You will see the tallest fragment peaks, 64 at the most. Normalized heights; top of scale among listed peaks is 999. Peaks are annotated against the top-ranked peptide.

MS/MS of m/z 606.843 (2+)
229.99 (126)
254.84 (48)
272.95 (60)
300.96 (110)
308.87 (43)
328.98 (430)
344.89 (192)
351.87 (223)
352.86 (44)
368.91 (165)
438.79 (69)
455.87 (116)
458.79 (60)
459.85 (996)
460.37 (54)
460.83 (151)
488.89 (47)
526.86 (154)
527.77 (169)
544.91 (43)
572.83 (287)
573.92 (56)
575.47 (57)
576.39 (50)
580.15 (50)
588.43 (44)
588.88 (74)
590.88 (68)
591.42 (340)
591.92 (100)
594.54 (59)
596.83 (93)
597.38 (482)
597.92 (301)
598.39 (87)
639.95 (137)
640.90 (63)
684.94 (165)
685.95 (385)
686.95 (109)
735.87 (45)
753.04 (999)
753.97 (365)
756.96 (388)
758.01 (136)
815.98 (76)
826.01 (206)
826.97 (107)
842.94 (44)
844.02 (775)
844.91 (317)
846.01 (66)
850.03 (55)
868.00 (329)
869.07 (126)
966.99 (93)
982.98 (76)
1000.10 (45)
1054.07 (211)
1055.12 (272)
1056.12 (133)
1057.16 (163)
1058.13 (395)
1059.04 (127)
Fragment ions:
- y7+, 753.04
- b2+, 459.85
- b6+, 844.02
- precursor-H2O++, 597.38
- b5+, 756.96
- b4+, 685.95
- y7+ 13C, 753.97
- y8+, 868.00
- b6+ 13C, 844.91
- b3+, 572.83
- y3-NH3+, 351.87
- b6-H2O+, 826.01
- b1+, 344.89
- y3+, 368.91
- y5+, 526.86
- y6+, 639.95
- b5+ 13C, 758.01
- y8+ 13C, 869.07
- y4+, 455.87
- b4+ 13C, 686.95
- b6-H2O+ 13C, 826.97
- a6+, 815.98
- y4-NH3+, 438.79
- y6+ 13C, 640.90
- b3+ 13C, 573.92
- y8-H2O+, 850.03
- y3-NH3+ 13C, 352.86
- a3+, 544.91
Sequences that fit: {"(tmt)-DDILASPPR": 0.98}
Mods: a TMT 6/10/11-plex tag on the N-terminus | Monoisotopic mass: 1211.6713 Da | Matched intensity: 62% | Cleavages seen: 6 of 8 | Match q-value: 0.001 | Protein match: Collagen alpha-1(XVIII) chain (COL18A1, P39060) | Protein positions: 1534-1542 | Protein's organism: Homo sapiens

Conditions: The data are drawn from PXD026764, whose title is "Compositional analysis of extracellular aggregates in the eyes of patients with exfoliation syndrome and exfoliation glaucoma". The sample was sourced from Homo sapiens. Sample conditions: material: lens capsule; fraction: 17% acetonitrile elution step. The proteins were cleaved with trypsin. Fragmentation was carried out by CID, with Orbitrap Fusion as the instrument. Fragment masses are of low resolution, good to about 0.5 m/z.